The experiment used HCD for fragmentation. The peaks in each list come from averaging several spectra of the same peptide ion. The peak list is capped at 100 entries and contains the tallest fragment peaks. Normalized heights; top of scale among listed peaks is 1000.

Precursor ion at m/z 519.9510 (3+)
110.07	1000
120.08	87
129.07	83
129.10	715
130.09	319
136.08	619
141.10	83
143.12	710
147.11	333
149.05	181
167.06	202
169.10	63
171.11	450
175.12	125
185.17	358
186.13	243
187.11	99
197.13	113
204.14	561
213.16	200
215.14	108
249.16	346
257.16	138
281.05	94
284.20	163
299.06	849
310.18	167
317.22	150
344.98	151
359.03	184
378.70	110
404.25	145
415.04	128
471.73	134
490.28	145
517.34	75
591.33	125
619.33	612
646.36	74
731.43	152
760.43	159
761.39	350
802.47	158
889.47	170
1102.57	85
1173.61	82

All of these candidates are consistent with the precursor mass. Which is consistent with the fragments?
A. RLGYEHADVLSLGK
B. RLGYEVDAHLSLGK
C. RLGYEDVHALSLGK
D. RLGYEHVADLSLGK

Pick A, RLGYEHADVLSLGK. The counts of b and y ions that match are 11 for A, 7 for B, 7 for C and 9 for D.

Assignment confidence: secure
Labelled peaks: immonium H (110.07), y1-H2O (129.10), int LG-CO (143.12), immonium Y (136.08), b5 (619.33), y2 (204.14), int LG (171.11), int VL-CO (185.17), y1 (147.11), y1-NH3 (130.09), y2-H2O (186.13), int VL (213.16), y8 (802.47), y7 (731.43), y3 (317.22), y4 (404.25), b4 (490.28), b8²⁺ (471.73), a5 (591.33), b6²⁺ (378.70), y2-NH3 (187.11), y5 (517.34)